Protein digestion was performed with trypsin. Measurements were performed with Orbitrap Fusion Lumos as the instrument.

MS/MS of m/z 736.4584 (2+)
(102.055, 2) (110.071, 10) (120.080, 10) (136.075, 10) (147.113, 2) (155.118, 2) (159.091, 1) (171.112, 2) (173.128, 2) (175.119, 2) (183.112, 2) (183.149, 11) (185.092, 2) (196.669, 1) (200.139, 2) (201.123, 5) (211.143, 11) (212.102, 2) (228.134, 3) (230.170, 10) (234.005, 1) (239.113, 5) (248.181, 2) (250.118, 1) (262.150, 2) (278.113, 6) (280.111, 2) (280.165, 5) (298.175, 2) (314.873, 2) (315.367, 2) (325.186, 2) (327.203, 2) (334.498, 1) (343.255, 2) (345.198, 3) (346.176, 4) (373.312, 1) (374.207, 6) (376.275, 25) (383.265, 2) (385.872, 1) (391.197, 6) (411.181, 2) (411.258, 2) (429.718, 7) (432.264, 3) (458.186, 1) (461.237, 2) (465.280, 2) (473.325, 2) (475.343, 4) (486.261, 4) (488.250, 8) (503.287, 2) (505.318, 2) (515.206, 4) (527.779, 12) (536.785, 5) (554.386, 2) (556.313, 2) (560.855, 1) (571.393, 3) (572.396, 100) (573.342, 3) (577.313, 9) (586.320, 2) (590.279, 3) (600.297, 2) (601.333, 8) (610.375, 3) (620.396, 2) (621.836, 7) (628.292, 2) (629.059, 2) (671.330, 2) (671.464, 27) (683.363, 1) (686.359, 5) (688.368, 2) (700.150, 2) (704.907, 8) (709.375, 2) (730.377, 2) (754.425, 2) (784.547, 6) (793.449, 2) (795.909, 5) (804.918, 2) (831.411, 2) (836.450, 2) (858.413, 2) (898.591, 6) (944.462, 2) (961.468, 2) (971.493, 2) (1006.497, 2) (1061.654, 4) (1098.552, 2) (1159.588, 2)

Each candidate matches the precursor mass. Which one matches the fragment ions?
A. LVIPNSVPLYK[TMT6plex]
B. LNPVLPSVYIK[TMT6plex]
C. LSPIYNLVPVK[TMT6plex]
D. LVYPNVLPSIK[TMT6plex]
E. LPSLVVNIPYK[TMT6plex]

C, peptide LSPIYNLVPVK[TMT6plex].

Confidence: 99%
Fragment ions: immonium Y 136.075; a2+ 173.128; b2-H2O+ 183.112; int(PI-CO) 183.149; int(SP) 185.092; int(NL-CO) 200.139; b2+ 201.123; int(PI) 211.143; int(NL) 228.134; intact tag 230.170; int(YN-CO) 250.118; int(YN) 278.113; b3-H2O+ 280.165; b3+ 298.175; int(NLV) 327.203; int(PIY) 374.207; y1+ 376.275; a4+ 383.265; int(IYN) 391.197; b4+ 411.258; int(SPIY) 461.237; y2+ 475.343; int(PIYN) 488.250; y3-H2O+ 554.386; b5-H2O+ 556.313; y3+ 572.396; int(PIYNL) 601.333; y4+ 671.464; b6+ 688.368; y5+ 784.547; y6+ 898.591; y7+ 1061.654